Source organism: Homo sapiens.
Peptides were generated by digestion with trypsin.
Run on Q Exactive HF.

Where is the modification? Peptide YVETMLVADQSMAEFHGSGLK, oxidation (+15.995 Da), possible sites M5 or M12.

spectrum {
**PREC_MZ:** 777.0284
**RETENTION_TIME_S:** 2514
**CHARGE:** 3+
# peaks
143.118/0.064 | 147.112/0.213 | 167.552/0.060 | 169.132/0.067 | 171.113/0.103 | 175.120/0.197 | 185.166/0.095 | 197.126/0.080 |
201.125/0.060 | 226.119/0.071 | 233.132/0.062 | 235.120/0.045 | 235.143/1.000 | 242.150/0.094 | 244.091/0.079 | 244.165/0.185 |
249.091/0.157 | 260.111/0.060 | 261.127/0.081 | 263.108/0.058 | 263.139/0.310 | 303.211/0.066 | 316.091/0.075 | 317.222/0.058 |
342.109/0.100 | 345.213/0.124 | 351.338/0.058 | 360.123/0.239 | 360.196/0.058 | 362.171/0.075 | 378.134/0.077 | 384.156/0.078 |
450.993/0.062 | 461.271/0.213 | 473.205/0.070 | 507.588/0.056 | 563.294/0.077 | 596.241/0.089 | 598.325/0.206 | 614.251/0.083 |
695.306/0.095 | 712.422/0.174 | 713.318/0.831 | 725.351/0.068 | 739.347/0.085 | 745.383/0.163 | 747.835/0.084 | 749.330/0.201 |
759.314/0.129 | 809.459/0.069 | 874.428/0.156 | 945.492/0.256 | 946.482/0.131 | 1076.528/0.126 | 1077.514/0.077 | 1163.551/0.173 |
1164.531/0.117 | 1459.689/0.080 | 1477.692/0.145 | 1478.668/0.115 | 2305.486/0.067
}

Site assignment: M5 (YVETM(ox)LVADQSMAEFHGSGLK). The assignment to M5 agrees with y10 at 1076.528, y11 at 1163.551 and y14 at 1477.692, while the assignment to M12 does not.

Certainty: good, 90%
Peak annotations:
a2	235.143
b2	263.139
y9	945.492
int(ETM(ox)-H2O)	360.123
y5	461.271
y1	147.112
y6	598.325
y11	1163.551
y8	874.428
y14	1477.692
y10	1076.528
y13-NH3(2+)	695.306
y14(2+)	739.347
y14-H2O	1459.689
int(ETM(ox))	378.134
int(M(ox)LV)	360.196
y3	317.222